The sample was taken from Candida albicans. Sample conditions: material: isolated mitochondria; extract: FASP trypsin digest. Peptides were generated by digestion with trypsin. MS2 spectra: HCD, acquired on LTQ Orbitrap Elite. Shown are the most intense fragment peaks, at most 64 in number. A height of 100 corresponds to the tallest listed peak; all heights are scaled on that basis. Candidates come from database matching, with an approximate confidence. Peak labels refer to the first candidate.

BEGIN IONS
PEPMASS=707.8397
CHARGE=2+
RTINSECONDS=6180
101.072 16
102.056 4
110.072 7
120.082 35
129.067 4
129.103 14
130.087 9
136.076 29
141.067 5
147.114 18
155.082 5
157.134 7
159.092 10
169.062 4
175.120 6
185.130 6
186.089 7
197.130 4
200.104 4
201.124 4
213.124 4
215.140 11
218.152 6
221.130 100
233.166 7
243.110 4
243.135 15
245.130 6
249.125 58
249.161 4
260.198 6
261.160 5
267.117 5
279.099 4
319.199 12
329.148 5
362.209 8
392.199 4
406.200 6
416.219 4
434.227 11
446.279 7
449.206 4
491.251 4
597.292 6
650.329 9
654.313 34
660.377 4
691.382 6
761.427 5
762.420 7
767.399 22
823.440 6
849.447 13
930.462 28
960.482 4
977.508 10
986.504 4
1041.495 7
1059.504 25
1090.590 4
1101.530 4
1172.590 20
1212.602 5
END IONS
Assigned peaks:
147.114: y1
260.198: y2
446.279: y3
660.377: y5
823.440: y6
986.504: y7
1101.530: y8
186.089: b2
129.103: y1-H2O
130.087: y1-NH3
169.062: b2-NH3
101.072: imm Q
136.076: imm Y
159.092: imm W
Ranked matches:
#1 ANQDYYDVWLK: 90%
Molecular formula: C66H91N15O20; Precursor error: +5.9 ppm; Backbone bonds with an ion: 8 of 10; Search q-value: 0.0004; Measured neutral mass: 1413.665 Da; Stretches of unproven order: A1-N2, D7-V8